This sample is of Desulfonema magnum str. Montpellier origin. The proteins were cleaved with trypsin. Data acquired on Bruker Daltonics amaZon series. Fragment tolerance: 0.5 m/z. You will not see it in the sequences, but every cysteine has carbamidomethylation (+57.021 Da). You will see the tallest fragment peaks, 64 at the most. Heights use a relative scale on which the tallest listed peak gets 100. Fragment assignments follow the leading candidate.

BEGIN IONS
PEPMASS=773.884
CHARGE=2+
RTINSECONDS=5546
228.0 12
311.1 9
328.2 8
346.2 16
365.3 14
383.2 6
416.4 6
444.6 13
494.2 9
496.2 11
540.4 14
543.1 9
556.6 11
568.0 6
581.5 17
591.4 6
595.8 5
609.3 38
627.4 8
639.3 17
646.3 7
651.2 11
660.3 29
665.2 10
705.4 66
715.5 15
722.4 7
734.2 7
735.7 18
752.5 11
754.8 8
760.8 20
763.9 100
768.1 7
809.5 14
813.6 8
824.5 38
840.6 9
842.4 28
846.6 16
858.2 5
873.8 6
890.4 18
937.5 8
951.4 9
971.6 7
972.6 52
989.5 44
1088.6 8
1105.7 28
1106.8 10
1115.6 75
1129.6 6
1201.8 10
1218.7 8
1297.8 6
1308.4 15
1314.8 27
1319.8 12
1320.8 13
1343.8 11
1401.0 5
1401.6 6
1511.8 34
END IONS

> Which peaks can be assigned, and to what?
346.2 (y4), 705.4 (y7 +FPD), 890.4 (y9 +NA), 496.2 (y10++ +T), 1218.7 (y12 +IN), 1319.8 (y13 +T), 660.3 (y13++), 842.4 (b8), 989.5 (b9 +F), 1343.8 (b13), 328.2 (y4-H2O), 1088.6 (y11-NH3), 311.1 (b3-H2O), 639.3 (b6-H2O), 824.5 (b8-H2O), 971.6 (b9-H2O), 972.6 (b9-NH3)

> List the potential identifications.
NITINTNAFPDAAGK (prob. 99%)

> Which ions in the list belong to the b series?
b8, b9 and b13.

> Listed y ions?
y4, y7, y9, y10, y12 and y13.